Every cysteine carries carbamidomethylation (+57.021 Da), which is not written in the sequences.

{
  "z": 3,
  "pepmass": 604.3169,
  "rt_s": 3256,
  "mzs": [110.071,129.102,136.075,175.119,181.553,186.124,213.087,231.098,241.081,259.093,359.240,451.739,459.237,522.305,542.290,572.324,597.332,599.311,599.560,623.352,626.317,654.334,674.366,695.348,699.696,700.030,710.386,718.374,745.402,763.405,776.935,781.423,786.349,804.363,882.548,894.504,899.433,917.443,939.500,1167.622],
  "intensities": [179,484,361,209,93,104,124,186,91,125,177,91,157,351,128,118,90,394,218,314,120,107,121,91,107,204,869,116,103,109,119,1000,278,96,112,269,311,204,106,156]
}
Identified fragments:
mz,ion
175.119,y1+
359.240,y3+
522.305,y4+
623.352,y5+
710.386,y6+
781.423,y7+
894.504,y8+
1167.622,y10+
776.935,y14++
259.093,b2+
804.363,b7+
917.443,b8+
763.405,y7-H2O+
241.081,b2-H2O+
626.317,b6-H2O+
786.349,b7-H2O+
899.433,b8-H2O+
231.098,a2+
186.124,int. GK
459.237,int. LGKC
136.075,imm Y
Best match: EESLGKCLLASTYLAR - very strong, 99%
Modified residues: only the fixed ones
Chemical formula: C78H131N21O26S
Precursor mass error: -0.3 ppm
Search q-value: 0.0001
Protein: Ubiquitin carboxyl-terminal hydrolase 24 (USP24, Q9UPU5)
Residues: 147-162
Precursor neutral mass: 1809.929 Da
Order taken from the database: S3-K6, L14-A15

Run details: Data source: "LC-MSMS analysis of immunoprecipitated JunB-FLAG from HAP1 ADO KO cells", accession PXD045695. Origin (species): Homo sapiens. Recorded for this sample: strain: HAP1; material: cells; genotype: ADO knockout, transfected with JUNB-FLAG plasmid; health: chronic myelogenous leukemia derived cell line; treatment: non-targeting control siRNA; dose: 25 nM siRNA; medium: IMDM; extract: JUNB-FLAG immunoprecipitation (Flag-Trap), Arg-C digest. Tandem mass spectra were obtained on Orbitrap Eclipse by means of HCD fragmentation.